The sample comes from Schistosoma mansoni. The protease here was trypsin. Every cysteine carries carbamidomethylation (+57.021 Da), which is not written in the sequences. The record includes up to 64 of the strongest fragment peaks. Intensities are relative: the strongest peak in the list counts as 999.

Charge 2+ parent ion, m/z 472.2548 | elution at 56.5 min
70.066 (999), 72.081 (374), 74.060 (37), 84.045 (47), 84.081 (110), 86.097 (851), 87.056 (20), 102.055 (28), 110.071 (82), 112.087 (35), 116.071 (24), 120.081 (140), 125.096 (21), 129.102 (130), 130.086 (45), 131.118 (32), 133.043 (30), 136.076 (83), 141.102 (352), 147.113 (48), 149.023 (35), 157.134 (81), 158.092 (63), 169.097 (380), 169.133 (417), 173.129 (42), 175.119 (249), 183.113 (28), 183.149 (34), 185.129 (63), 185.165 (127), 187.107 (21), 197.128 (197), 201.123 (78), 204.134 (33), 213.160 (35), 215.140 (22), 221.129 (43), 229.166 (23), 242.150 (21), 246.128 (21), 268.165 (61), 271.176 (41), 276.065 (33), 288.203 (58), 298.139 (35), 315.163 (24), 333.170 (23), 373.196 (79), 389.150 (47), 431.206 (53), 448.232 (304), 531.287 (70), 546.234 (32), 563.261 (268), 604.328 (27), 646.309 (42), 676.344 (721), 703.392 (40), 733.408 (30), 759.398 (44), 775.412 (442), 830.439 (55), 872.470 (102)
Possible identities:
* APVIDCLR (confidence 99%)
Formula: C40H70N12O12S
Theoretical neutral mass: 942.4957 Da
Matched intensity: 77%
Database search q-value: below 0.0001
Source protein: Large ribosomal subunit protein uL15 (A0A5K4F6K1)
Protein positions: 99-106
Precursor neutral mass: 942.495 Da
Assigned peaks: imm(P) = 70.066; imm(V) = 72.081; imm(L/I) = 86.097; imm(R-17) = 112.087; imm(C(cam)) = 133.043; a2 = 141.102; y1-17 = 158.092; b2 = 169.097; int PV-28 = 169.133; y1 = 175.119; int VI-28 = 185.165; int PV = 197.128; int VI = 213.160; b3 = 268.165; y2-17 = 271.176; int DC = 276.065; y2 = 288.203; int IDC = 389.150; y3-17 = 431.206; y3 = 448.232; y4-17 = 546.234; y4 = 563.261; y5 = 676.344; y6 = 775.412; y7 = 872.470